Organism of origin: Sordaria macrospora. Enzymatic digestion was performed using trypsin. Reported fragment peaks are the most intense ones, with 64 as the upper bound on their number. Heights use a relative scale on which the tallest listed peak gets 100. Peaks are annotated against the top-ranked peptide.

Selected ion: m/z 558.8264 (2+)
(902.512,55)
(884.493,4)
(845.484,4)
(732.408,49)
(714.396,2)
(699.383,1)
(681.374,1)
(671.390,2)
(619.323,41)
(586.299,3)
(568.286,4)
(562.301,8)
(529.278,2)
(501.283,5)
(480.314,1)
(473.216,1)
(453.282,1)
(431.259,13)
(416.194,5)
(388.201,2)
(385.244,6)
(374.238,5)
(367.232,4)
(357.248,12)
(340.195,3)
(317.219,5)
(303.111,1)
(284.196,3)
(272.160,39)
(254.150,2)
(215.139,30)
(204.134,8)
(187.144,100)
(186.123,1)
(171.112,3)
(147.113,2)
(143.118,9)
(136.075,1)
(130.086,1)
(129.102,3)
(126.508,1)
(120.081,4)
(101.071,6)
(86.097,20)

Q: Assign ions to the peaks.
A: 147.113 -> y_1, 204.134 -> y_2, 317.219 -> y_3, 374.238 -> y_4, 431.259 -> y_5, 562.301 -> y_6, 619.323 -> y_7, 732.408 -> y_8, 845.484 -> y_9, 902.512 -> y_10, 215.139 -> b_2, 272.160 -> b_3, 385.244 -> b_4, 129.102 -> y_1-H2O, 130.086 -> y_1-NH3, 186.123 -> y_2-H2O, 254.150 -> b_3-H2O, 367.232 -> b_4-H2O, 480.314 -> b_5-H2O, 187.144 -> a_2, 357.248 -> a_4, 143.118 -> int LG-CO, 171.112 -> int LG, 284.196 -> int LGI, 303.111 -> int GMGG, 86.097 -> imm L/I

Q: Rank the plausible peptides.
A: TLGILGMGGIGK
Probability: 99%
Next best: none

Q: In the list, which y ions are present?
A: y1, y2, y3, y4, y5, y6, y7, y8, y9 and y10.

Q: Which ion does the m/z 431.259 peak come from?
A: m/z 431.259 is identified as y_5, representing the last 5 residues (GGIGK), charge 1+.

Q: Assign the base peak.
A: The peak at m/z 187.144 is assigned to a_2, which represents the first 2 residues (TL), charge 1+, minus CO.

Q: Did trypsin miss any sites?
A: No missed sites.